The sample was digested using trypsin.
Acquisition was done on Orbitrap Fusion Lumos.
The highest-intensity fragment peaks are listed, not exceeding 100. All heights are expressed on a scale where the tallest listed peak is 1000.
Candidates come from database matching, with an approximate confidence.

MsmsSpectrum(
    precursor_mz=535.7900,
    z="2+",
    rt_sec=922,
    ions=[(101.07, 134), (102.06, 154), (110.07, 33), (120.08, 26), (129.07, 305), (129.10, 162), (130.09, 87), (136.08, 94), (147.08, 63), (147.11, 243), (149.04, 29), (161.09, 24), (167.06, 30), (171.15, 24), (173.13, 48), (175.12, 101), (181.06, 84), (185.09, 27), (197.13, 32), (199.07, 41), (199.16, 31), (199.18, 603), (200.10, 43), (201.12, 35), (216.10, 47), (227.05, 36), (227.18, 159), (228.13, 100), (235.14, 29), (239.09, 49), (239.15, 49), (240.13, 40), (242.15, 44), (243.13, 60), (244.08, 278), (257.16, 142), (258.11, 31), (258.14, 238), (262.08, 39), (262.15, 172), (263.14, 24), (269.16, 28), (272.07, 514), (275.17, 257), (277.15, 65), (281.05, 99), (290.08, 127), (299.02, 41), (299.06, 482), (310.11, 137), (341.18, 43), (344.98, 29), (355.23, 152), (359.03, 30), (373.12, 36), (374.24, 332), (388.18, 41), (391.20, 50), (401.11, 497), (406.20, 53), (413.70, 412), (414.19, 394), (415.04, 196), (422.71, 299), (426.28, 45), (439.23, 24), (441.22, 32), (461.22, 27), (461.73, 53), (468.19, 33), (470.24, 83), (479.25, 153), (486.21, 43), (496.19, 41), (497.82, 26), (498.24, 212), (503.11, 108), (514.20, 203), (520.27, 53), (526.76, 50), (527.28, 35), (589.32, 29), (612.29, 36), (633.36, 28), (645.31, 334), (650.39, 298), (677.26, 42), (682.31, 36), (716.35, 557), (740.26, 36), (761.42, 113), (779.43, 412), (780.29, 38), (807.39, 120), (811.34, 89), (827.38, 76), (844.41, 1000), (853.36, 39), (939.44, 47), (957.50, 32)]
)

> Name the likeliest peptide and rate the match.
LIQAFGHER (0.99)

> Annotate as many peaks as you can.
y1 = 175.12, y3 = 441.22, y4 = 498.24, y5 = 645.31, y6 = 716.35, y7 = 844.41, y7 2+ = 422.71, y8 = 957.50, y8 2+ = 479.25, b2 = 227.18, b3 = 355.23, b4 = 426.28, y7-NH3 = 827.38, y7-H2O 2+ = 413.70, y7-NH3 2+ = 414.19, a2 = 199.18, precursor-NH3 2+ = 527.28, immonium Q = 101.07, immonium E = 102.06, immonium H = 110.07, immonium F = 120.08

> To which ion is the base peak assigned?
m/z 844.41 is labelled y7, which refers to the last 7 residues (QAFGHER), charge 1+.

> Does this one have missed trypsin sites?
Count: 0.

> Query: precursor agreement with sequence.
Calculated m/z: 535.7907; error: -1.3 ppm.

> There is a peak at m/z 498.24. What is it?
mz=498.24; ion=y4; description=the last 4 residues (GHER), charge 1+